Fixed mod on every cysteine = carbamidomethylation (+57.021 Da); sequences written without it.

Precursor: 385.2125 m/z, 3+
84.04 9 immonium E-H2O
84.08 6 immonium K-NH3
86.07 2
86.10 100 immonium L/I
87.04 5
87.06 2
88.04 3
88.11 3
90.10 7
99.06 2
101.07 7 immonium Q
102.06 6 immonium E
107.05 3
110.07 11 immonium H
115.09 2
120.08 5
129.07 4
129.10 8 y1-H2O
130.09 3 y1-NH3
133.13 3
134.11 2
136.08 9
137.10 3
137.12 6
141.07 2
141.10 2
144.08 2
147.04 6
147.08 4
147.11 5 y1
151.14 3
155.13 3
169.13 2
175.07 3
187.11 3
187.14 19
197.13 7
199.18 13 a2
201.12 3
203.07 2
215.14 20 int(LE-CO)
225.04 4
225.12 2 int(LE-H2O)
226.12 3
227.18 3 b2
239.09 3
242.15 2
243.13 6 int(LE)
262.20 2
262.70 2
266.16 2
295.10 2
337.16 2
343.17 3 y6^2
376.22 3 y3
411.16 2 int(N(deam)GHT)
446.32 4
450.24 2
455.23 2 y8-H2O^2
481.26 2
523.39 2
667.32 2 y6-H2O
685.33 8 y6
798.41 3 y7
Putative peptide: LLELN(deam)GHTQK
Confidence: 98%
PTMs: deamidation on N5
Elemental formula: C50H84N14O17
Explained intensity: 59%
From protein: WD repeat-containing protein 41 (WDR41, Q9HAD4)
Measured neutral mass: 1152.616 Da
Residues whose order the peaks leave open: N5-H7, T8-Q9

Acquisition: Sample source (organism): Homo sapiens. Experimental condition: material: cultured cells; fraction: HILIC fraction 10. For digestion, trypsin was used. Fragment ions were generated by HCD.